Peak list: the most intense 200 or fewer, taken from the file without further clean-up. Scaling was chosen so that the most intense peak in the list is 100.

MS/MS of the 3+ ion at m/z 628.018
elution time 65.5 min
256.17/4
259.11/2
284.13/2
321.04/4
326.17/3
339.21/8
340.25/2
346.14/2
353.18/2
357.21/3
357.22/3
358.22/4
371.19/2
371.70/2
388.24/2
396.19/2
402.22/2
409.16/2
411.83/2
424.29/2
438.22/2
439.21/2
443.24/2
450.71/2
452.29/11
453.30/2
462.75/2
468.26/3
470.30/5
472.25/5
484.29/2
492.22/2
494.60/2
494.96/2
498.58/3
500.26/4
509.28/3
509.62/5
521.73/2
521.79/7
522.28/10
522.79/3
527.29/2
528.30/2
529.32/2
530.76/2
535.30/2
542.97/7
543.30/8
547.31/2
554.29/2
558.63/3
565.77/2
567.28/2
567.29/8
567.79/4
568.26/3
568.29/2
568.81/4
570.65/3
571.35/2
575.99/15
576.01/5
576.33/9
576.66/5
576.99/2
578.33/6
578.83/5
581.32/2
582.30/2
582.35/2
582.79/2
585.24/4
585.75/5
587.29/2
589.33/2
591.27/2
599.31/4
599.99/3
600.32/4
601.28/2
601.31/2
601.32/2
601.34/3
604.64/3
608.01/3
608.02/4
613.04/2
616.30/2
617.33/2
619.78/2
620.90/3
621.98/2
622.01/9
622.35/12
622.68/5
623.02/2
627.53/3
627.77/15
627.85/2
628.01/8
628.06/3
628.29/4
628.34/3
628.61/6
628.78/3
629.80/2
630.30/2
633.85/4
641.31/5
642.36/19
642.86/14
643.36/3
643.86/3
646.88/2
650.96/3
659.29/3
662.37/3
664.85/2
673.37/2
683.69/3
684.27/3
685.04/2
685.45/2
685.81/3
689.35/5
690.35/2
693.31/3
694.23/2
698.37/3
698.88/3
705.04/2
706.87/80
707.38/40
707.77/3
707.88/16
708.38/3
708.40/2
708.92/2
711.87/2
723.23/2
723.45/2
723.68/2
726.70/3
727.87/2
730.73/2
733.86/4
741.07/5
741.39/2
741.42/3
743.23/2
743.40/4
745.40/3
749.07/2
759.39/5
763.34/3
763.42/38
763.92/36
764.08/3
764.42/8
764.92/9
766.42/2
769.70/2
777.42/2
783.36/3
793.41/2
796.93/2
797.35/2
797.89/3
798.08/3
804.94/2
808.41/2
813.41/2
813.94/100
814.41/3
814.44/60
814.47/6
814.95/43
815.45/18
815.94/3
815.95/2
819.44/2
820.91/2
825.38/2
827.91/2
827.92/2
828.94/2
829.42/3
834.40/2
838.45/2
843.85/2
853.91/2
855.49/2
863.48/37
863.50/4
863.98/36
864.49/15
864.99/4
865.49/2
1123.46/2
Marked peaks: int. LPD at 326.17; b4-H2O at 339.21; int. IEQ-H2O at 353.18; b4 at 357.21; int. IEQ at 371.19; y3 at 388.24; b5-H2O at 452.29; b5 at 470.30; y8²⁺ at 472.25; y9²⁺ at 521.79; y14³⁺ at 542.97; y14³⁺ isotope at 543.30; y15³⁺ at 575.99; y15³⁺ isotope at 576.33; y15³⁺ 2nd isotope at 576.66; y15³⁺ 3rd isotope at 576.99; y10²⁺ at 578.33; y10²⁺ isotope at 578.83; y5-H2O at 582.30; y5 at 600.32; y5 isotope at 601.32; precursor-H2O³⁺ at 622.01; precursor-NH3³⁺ at 622.35; precursor-NH3³⁺ isotope at 622.68; precursor-NH3³⁺ 2nd isotope at 623.02; precursor³⁺ at 628.01; y11-NH3²⁺ at 633.85; y11²⁺ at 642.36; y11²⁺ isotope at 642.86; y11²⁺ 2nd isotope at 643.36; y11²⁺ 3rd isotope at 643.86; y12-NH3²⁺ at 698.37; y12-NH3²⁺ isotope at 698.88; y12²⁺ at 706.87; y12²⁺ isotope at 707.38; y12²⁺ 2nd isotope at 707.88; y12²⁺ 3rd isotope at 708.38; y13²⁺ at 763.42; y13²⁺ isotope at 763.92; y13²⁺ 2nd isotope at 764.42; y14-H2O²⁺ at 804.94; y14²⁺ at 813.94; y14²⁺ isotope at 814.44; y14²⁺ 2nd isotope at 814.95; y14²⁺ 3rd isotope at 815.45; y15²⁺ at 863.48; y15²⁺ isotope at 863.98; y15²⁺ 2nd isotope at 864.49; y15²⁺ 3rd isotope at 864.99
Top candidate: GVVTIEQIVETLPDRGR
Estimated confidence: 99%
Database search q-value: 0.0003
Protein: Polyunsaturated fatty acid 5-lipoxygenase (ALOX5, F1MQ78)
Residues: 581-597
Taxon: Bos taurus
Observed mass: 1881.032 Da
Order not fixed by the main ion series: G1-V2, E10-L12, P13-D14, R15-R17

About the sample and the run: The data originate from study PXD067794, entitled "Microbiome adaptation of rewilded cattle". Sample origin: Bos taurus. Recorded for this sample: material: feces; setting: rewilded free-ranging herd, forest and coastal foraging; extract: microbial cell protein, in-gel tryptic digest. The digest was prepared with trypsin. Data were collected on timsTOF Pro.